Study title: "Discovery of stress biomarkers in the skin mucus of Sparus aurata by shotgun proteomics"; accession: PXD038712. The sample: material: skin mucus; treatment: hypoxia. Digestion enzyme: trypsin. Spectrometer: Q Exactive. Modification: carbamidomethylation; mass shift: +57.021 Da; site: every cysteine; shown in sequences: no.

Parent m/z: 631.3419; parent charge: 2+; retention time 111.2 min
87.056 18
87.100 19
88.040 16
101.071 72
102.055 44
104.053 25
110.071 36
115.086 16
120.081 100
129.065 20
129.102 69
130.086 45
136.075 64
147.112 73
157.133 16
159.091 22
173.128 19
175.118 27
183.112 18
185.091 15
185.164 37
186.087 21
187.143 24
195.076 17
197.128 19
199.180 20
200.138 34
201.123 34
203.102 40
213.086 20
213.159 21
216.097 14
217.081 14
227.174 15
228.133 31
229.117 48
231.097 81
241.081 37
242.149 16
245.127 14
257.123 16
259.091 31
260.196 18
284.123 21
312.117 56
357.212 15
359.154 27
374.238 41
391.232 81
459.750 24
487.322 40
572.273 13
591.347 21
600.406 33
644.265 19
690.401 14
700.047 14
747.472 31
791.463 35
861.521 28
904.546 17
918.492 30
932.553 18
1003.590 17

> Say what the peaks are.
87.056  imm. N
102.055  a1+
120.081  imm. F
129.102  y1-H2O+
130.086  y1-NH3+
147.112  y1+
231.097  a2+
241.081  b2-H2O+
257.123  internal-AAN
259.091  b2+
260.196  y2+
312.117  b3-H2O+
357.212  y3-NH3+
374.238  y3+
487.322  y4+
600.406  y5+
644.265  b6-H2O+
747.472  y6+
861.521  y7+
932.553  y8+
1003.590  y9+

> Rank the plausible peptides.
EEAANFLLNIK - very high, 99%

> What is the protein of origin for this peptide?
Tight junction protein 3 (tjp3, A0A671U5G7), residues 756 to 766.